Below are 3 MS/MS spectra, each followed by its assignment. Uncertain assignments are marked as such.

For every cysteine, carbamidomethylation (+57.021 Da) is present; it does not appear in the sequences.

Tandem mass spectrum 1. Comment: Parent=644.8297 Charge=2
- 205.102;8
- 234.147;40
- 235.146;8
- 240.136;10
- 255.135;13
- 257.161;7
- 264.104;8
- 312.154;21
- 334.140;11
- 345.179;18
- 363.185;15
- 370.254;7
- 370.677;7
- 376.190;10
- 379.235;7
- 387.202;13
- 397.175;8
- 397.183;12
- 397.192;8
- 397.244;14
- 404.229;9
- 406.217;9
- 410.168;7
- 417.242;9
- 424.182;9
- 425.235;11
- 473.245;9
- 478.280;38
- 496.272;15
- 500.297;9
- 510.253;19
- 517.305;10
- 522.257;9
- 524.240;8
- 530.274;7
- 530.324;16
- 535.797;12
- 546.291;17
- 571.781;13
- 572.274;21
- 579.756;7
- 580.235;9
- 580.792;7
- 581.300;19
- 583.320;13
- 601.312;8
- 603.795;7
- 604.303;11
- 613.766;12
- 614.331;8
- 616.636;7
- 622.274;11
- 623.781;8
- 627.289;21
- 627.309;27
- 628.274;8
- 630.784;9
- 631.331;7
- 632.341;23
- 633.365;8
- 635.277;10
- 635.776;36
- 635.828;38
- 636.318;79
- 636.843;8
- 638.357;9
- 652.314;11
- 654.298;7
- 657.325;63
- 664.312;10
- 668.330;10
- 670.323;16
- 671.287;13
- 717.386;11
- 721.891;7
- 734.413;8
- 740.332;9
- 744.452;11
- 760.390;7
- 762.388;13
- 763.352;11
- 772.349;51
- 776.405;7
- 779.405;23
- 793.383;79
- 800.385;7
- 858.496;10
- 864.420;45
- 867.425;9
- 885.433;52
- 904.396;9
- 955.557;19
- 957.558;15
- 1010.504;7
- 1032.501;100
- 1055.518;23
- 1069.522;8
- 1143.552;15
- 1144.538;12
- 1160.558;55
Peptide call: KQFLDFFESK [confident]
Labelled peaks: 234.15 is y2, 240.14 is b2-NH3, 257.16 is b2, 345.18 is y3-H2O, 363.19 is y3, 387.20 is b3-NH3, 404.23 is b3, 410.17 is internal DFF, 424.18 is internal FFE, 510.25 is y4, 517.31 is b4, 571.78 is b9++, 572.27 is y9-NH3++, 580.79 is y9++, 614.33 is b5-H2O, 632.34 is b5, 635.83 is p-H2O++, 636.32 is p-NH3++, 657.33 is y5, 762.39 is b6-NH3, 772.35 is y6, 779.41 is b6, 867.43 is y7-H2O, 885.43 is y7, 1032.50 is y8, 1055.52 is b8, 1160.56 is y9

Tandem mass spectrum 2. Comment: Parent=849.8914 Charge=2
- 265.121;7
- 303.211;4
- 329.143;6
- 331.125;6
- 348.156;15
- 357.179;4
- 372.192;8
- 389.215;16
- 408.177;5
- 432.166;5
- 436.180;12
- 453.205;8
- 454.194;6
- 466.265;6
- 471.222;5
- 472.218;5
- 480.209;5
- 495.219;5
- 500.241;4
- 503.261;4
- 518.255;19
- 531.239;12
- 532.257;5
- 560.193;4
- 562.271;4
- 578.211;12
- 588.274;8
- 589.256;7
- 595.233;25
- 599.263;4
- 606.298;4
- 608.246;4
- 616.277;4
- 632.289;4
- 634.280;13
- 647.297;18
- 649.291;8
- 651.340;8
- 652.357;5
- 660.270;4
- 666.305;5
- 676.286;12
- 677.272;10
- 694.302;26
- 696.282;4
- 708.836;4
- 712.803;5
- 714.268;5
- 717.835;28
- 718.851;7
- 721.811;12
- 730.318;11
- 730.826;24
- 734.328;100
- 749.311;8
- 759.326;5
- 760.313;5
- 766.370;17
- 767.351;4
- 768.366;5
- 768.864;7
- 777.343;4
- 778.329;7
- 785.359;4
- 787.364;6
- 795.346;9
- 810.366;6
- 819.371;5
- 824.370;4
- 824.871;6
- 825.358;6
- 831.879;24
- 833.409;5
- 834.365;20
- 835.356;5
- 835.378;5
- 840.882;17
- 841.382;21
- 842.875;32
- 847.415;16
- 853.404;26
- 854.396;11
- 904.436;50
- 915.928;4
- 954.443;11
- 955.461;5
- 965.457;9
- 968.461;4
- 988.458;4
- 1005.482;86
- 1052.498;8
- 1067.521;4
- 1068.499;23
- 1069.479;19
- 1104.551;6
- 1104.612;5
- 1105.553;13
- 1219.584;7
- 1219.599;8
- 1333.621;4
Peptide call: YTTNDVTGISEEQNK [confident]
Labelled peaks: 265.12 is b2, 329.14 is internal NDV, 331.13 is internal TND, 348.16 is b3-H2O, 372.19 is y3-NH3, 389.22 is y3, 480.21 is b4, 500.24 is y4-H2O, 518.26 is y4, 578.21 is b5-NH3, 595.23 is b5, 647.30 is y5, 666.31 is a6, 676.29 is b6-H2O, 677.27 is b6-NH3, 694.30 is b6, 708.84 is y13-H2O++, 717.84 is y13++, 734.33 is y6, 767.35 is a7, 768.37 is y14++, 768.86 is y14++ iso1, 777.34 is b7-H2O, 778.33 is b7-NH3, 795.35 is b7, 834.37 is b8-H2O, 835.36 is b8-NH3, 840.88 is p-H2O++, 841.38 is p-NH3++, 847.42 is y7, 904.44 is y8, 965.46 is b9, 988.46 is y9-NH3, 1005.48 is y9, 1052.50 is b10, 1104.55 is y10, 1219.58 is y11, 1333.62 is y12

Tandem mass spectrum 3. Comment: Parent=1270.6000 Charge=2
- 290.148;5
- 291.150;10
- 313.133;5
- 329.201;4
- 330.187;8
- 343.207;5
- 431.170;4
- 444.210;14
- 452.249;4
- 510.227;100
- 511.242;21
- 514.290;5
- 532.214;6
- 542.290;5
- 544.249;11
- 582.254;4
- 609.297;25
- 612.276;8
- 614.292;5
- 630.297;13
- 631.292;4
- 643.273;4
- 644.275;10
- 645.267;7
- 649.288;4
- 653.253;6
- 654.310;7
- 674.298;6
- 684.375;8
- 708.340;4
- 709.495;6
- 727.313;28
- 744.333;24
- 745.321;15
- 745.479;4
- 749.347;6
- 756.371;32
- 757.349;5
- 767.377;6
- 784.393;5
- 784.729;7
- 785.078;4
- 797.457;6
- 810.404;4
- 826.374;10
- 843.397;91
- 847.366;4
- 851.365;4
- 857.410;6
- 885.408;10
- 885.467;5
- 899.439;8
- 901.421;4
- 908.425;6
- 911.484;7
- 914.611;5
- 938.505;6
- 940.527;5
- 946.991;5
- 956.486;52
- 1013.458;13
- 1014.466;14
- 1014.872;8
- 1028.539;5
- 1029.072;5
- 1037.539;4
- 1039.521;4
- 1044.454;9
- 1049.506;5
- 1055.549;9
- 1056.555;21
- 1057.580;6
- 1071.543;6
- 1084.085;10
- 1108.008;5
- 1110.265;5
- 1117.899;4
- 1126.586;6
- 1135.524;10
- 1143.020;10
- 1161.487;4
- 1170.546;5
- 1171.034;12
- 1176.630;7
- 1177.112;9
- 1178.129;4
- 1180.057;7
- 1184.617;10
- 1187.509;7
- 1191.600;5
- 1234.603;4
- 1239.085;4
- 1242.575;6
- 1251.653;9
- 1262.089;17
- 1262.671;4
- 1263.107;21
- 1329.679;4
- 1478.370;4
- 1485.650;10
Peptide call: VTAGDWNVLVEDDIQEFVGYDR [possible] / VTAGDWNVIVEDDIQEFVGYDR [possible]
Labelled peaks, taking the likeliest candidate: 290.15 is y2, 444.21 is b5, 510.23 is y4, 609.30 is y5, 612.28 is b6-H2O, 630.30 is b6, 727.31 is b7-NH3, 744.33 is b7, 756.37 is y6, 826.37 is b8-NH3, 843.40 is b8, 885.41 is y7, 956.49 is b9, 1013.46 is y8, 1014.47 is y8 iso1, 1037.54 is b10-H2O, 1055.55 is b10, 1170.55 is y20++, 1184.62 is b11, 1262.09 is p-NH3++, 1485.65 is y12

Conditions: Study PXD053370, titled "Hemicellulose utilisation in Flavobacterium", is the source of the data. Species sampled: Flavobacterium sp. F52. Whole-cell proteomics of Flavobacterium strains grown on xyloglucan versus glucose as sole carbon source to identify the machinery for xyloglucan utilisation. Triplicate cultures were compared by label-free quantification, revealing an induced polysaccharide utilisation locus (XyGUL). Digestion enzyme: trypsin. Spectra from Orbitrap Fusion.